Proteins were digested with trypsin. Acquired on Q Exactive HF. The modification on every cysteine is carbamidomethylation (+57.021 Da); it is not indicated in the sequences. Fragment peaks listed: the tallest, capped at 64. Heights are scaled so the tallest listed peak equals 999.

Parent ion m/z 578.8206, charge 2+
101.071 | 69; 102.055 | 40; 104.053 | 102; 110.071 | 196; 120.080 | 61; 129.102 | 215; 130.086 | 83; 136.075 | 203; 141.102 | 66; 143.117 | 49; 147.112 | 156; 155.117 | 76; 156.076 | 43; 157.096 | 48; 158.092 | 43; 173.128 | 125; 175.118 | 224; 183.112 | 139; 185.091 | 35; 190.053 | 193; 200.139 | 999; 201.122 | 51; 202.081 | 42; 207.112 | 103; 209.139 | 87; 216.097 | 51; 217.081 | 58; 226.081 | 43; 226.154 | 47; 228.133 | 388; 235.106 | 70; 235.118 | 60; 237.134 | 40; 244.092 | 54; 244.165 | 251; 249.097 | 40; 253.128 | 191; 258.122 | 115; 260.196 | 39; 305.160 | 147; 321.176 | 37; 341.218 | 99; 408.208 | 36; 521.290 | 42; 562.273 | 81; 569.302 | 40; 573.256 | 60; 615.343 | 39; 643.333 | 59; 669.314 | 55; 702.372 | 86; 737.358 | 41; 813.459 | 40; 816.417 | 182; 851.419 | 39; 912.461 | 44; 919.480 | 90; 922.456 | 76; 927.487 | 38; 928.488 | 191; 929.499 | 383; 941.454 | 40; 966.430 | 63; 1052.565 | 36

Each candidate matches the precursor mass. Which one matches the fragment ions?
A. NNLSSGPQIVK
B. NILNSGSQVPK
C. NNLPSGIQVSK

NILNSGSQVPK, option B.

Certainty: very high
Identified fragments:
101.071 immonium Q
129.102 y1-H2O
130.086 y1-NH3
147.112 y1
200.139 a2
226.154 y2-H2O
228.133 b2
244.165 y2
341.218 b3
615.343 y6
669.314 b7-NH3
702.372 y7
816.417 y8
929.499 y9